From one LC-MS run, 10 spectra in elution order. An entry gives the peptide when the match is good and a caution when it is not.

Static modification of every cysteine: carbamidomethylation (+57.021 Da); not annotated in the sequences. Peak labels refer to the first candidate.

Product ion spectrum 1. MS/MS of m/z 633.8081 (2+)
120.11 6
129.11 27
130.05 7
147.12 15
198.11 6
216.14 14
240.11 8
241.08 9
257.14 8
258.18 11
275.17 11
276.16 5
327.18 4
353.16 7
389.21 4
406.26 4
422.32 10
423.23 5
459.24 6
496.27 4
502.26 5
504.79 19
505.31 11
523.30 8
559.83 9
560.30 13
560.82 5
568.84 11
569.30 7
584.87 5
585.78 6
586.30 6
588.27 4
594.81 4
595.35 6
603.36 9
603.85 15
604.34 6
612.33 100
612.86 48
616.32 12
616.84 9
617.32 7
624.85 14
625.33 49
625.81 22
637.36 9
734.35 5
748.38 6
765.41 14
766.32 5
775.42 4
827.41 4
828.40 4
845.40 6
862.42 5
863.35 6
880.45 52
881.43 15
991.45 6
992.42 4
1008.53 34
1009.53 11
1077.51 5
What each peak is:
612.33: b5-H2O
880.45: y7
1008.53: y8
129.11: y1-H2O
504.79: y8++
881.43: y7 M+1
147.12: y1
765.41: y6
624.85: precursor-H2O++
275.17: y2
1009.53: y8 M+1
258.18: y2-NH3
568.84: y9++
422.32: y3
637.36: y5
559.83: y9-H2O++
241.08: b2-H2O
257.14: y2-H2O
523.30: y4
748.38: y6-NH3
120.11: immonium F
991.45: y8-NH3
845.40: b7
863.35: y7-NH3
862.42: y7-H2O
502.26: b4
766.32: y6 M+1
828.40: b7-NH3
992.42: b8
827.41: b7-H2O
Candidate sequences:
#1 [Carbamyl]-SQKDQNTFQK - 85%
Molecular formula: C52H83N17O20
Calculated mass: 1265.6000 Da
Matched intensity: 57%
Bonds covered: 9 of 9
Organism: Homo sapiens
Observed mass: 1265.602 Da

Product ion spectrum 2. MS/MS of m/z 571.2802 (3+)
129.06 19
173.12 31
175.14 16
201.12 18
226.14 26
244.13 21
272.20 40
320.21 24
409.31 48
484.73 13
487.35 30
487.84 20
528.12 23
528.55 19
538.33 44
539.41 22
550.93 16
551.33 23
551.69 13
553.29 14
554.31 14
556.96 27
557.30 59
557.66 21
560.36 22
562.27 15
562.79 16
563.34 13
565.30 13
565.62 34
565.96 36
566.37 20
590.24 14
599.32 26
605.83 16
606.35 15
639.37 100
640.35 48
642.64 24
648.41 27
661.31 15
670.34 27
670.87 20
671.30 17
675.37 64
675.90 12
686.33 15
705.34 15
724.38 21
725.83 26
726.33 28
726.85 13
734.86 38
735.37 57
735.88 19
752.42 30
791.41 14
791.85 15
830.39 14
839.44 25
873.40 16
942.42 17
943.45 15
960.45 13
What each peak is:
639.37: y5
409.31: y3
640.35: y5 M+1
538.33: y4
272.20: y2
734.86: y12++
565.62: precursor-H2O+++
752.42: y6
670.34: y11++
226.14: b2-H2O
839.44: y7
320.21: y5++
244.13: b2
942.42: b8-H2O
873.40: b7
175.14: y1
605.83: y10++
791.41: y13++
960.45: b8
484.73: y8++
Candidate sequences:
#1 [Carbamyl]-SLEEKNESLTEHPR - 85%
Molecular formula: C70H114N22O28
Calculated mass: 1710.8173 Da
Matched intensity: 38%
Bonds covered: 12 of 13
Organism: Homo sapiens
Observed mass: 1710.819 Da

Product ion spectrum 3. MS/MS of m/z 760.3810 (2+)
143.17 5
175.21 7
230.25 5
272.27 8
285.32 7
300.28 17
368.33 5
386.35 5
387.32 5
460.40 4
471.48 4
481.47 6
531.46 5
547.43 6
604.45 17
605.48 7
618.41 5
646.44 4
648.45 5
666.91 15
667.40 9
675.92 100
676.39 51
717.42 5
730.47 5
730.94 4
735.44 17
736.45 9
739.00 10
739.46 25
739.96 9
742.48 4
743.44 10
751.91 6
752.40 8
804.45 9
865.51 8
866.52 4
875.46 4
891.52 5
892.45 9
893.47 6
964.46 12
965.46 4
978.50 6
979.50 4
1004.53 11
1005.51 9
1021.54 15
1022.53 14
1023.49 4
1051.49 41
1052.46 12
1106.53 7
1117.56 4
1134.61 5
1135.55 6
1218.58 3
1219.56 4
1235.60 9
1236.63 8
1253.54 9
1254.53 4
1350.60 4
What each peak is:
735.44: y7
604.45: y6
1021.54: y9
1004.53: y9-NH3
892.45: y8
736.45: y7 M+1
1235.60: y11
1236.63: y11 M+1
605.48: y6 M+1
285.32: b3
175.21: y1
547.43: y5
893.47: y8 M+1
481.47: b5-H2O
1134.61: y10
717.42: y7-H2O
618.41: y11++
875.46: y8-NH3
460.40: y4
471.48: a5
1218.58: y11-NH3
Candidate sequences:
#1 VGQTIER[Deamidated]MGSGVER - 90%
Molecular formula: C61H106N20O23S
Calculated mass: 1518.7460 Da
Matched intensity: 25%
Bonds covered: 9 of 13
Organism: Homo sapiens
Observed mass: 1518.747 Da

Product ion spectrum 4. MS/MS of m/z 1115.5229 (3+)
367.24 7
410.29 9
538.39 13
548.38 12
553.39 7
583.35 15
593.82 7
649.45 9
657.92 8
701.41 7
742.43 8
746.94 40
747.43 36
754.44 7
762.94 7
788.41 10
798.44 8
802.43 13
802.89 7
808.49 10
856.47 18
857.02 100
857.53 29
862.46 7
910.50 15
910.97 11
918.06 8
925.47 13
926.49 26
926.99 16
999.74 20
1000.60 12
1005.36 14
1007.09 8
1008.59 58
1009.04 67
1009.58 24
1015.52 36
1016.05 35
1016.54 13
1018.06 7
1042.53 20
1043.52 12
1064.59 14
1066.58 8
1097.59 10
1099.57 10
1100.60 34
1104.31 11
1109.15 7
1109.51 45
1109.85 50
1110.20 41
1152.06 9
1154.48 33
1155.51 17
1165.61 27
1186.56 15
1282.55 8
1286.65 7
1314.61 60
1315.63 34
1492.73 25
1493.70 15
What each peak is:
1314.61: b11
1109.51: precursor-H2O+++
746.94: y14++
1015.52: y19++
1315.63: b11 M+1
1154.48: y11
926.49: b16++
1492.73: y14
1042.53: b8
856.47: b7
1155.51: y11 M+1
1186.56: b10
1493.70: y14 M+1
910.50: y17++
925.47: y8
1043.52: b8 M+1
788.41: y7
1097.59: y10
1099.57: b9
798.44: b14++
742.43: b6
657.92: b11++
1282.55: y12
1066.58: b29+++
367.24: y3
862.46: b15++
1286.65: a11
762.94: b13++
701.41: y6
593.82: b10++
Candidate sequences:
#1 RQTNNQNWGSQPIAQQPLQGGDHSGNYGYK at M+1 - 70%
#2 RQTNNQNWGSQPIAQQ[Deamidated]PLQGGDHSGNYGYK - 10%
Observed mass: 3343.547 Da (M+1 peak)

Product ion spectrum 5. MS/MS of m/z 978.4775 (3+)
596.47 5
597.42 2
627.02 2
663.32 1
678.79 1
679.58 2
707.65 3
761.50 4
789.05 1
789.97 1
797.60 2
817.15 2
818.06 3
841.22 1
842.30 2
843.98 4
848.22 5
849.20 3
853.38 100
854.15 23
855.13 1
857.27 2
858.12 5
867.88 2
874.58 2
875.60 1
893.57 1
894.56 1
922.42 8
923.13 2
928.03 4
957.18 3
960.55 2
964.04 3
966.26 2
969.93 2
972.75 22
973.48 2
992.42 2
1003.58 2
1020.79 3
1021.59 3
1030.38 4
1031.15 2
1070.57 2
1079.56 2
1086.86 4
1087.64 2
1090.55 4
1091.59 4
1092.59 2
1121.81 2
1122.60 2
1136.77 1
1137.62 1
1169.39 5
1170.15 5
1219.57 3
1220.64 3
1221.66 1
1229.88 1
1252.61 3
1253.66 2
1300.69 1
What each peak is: -
Candidate sequences: no reliable match
Observed mass: 2932.411 Da

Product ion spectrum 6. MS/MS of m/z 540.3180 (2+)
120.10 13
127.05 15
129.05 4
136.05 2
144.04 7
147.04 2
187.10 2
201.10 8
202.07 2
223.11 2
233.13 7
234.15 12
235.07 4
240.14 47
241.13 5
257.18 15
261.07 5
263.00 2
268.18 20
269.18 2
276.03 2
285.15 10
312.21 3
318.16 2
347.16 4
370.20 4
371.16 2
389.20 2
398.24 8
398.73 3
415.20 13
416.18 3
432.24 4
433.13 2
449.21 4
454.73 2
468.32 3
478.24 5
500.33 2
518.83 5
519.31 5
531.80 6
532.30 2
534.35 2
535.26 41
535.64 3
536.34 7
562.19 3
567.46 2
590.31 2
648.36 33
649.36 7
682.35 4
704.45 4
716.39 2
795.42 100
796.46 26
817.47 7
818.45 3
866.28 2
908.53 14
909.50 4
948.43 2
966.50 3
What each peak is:
795.42: y7
535.26: y5
648.36: y6
796.46: y7 M+1
268.18: b2-NH3
257.18: a2
908.53: y8
120.10: immonium F
415.20: b3-NH3
234.15: y2
285.15: b2
398.24: y7++
144.04: a1
649.36: y6 M+1
478.24: y4
432.24: b3
347.16: y3
129.05: y1-H2O
909.50: y8 M+1
416.18: b3-NH3 M+1
147.04: y1
716.39: b6-NH3
Candidate sequences:
#1 K[Carbamyl]LFIGMISK - 90%
Molecular formula: C50H86N12O12S
Calculated mass: 1078.6209 Da
Matched intensity: 64%
Bonds covered: 8 of 8
Organism: Homo sapiens
Observed mass: 1078.621 Da

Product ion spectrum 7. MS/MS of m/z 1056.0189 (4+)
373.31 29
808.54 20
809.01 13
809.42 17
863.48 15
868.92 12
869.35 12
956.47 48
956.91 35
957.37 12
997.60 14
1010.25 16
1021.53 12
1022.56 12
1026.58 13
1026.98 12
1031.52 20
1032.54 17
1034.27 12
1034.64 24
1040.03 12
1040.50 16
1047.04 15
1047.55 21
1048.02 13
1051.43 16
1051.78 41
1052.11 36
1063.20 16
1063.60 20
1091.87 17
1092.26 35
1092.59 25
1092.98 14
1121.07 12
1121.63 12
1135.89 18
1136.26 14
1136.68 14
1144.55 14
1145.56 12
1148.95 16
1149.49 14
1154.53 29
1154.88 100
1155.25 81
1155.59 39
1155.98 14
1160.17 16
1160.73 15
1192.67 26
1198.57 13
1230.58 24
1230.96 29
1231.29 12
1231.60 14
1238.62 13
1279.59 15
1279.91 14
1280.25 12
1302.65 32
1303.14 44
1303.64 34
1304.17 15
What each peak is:
1303.14: b23++
373.31: y3
1031.52: y9
808.54: y14++
1040.50: b18++
1051.43: precursor-H2O++++
1148.95: y20++
1144.55: y10
1238.62: b22++
869.35: b23+++
1145.56: y10 M+1
Candidate sequences:
#1 KALDRCSEGSFLLTTFPRPVTVEPMDQLDDEEGLPEK at M+1 - 60%
Observed mass: 4220.046 Da (M+1 peak)

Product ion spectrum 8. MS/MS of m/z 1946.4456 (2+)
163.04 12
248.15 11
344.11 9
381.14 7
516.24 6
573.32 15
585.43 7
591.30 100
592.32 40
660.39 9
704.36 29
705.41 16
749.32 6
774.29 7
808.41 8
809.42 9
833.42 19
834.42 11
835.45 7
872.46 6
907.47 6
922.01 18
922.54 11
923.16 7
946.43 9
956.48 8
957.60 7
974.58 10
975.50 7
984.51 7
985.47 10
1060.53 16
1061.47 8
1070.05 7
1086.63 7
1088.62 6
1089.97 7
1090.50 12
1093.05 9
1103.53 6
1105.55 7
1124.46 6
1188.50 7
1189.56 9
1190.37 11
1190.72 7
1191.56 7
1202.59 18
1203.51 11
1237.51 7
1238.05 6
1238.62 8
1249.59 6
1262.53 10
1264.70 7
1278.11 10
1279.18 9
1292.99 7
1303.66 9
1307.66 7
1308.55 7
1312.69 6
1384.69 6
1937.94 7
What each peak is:
591.30: y5
592.32: y5 M+1
704.36: y6
833.42: y7
705.41: y6 M+1
1060.53: b11 or y9
573.32: b6
248.15: y2
834.42: y7 M+1
660.39: b7
1189.56: y10 or b12
946.43: y8
872.46: b9
Candidate sequences:
#1 VFVGGLSPDTSEEQIKEYFGAFGEIENIELPMDTK at M+2 - 70%
#2 VFVGGLSPDTSEEQIKEYFGAFGEIEN[Deamidated]IELPMDTK at M+1 - 20%
The extra dalton could be deamidation or an isotope peak.
Organism: Homo sapiens
Observed mass: 3890.877 Da (M+2 peak)

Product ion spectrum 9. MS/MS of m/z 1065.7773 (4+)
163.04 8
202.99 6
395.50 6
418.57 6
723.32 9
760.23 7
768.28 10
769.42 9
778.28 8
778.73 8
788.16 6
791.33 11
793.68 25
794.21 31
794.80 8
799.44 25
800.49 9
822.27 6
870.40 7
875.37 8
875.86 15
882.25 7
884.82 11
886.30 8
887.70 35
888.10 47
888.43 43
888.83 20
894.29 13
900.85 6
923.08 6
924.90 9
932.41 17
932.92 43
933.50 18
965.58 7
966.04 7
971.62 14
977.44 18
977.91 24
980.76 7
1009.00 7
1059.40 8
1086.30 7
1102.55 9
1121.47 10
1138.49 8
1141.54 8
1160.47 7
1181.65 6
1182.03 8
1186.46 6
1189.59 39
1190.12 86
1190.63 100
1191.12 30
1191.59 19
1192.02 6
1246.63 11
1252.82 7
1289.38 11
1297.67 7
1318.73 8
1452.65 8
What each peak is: -
Candidate sequences: unassigned
Observed mass: 4259.080 Da

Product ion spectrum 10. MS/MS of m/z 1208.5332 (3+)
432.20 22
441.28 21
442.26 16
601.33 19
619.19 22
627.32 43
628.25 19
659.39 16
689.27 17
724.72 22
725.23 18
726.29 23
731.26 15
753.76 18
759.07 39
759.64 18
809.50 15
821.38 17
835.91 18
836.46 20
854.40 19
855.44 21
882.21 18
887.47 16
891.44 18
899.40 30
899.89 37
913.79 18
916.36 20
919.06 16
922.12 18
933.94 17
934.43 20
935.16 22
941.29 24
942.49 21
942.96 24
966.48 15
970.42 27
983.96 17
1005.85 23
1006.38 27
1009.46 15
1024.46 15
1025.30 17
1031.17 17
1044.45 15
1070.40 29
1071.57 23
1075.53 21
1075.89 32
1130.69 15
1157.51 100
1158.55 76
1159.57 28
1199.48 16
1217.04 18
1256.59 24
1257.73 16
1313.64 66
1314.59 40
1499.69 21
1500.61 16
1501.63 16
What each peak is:
1158.55: y10
627.32: y5
1314.59: y12
899.89: y17++
1159.57: y10 M+1
1006.38: b19++
970.42: y8
726.29: y6
619.19: b6
855.44: y7
441.28: y3
628.25: y5 M+1
835.91: y16++
821.38: b8
1500.61: y14
1501.63: y14 M+1
Candidate sequences:
#1 TDADSESDNSDNNTIFVQGLGEGVSTDQ[Deamidated]VGEFFK - 25%
#2 TDADSESDNSDNN[Deamidated]TIFVQGLGEGVSTDQVGEFFK - 20%
#3 TDADSESDNSDN[Deamidated]NTIFVQGLGEGVSTDQVGEFFK - 20%
#4 TDADSESDN[Deamidated]SDNNTIFVQGLGEGVSTDQVGEFFK - 10%
Too few site-determining ions to place the modification firmly.
Observed mass: 3622.578 Da

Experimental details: The biological source of the sample is Homo sapiens. For digestion, trypsin was used. Instrument and fragmentation method: Orbitrap Fusion Lumos, HCD. Expect fragment mass errors of up to 0.5 m/z.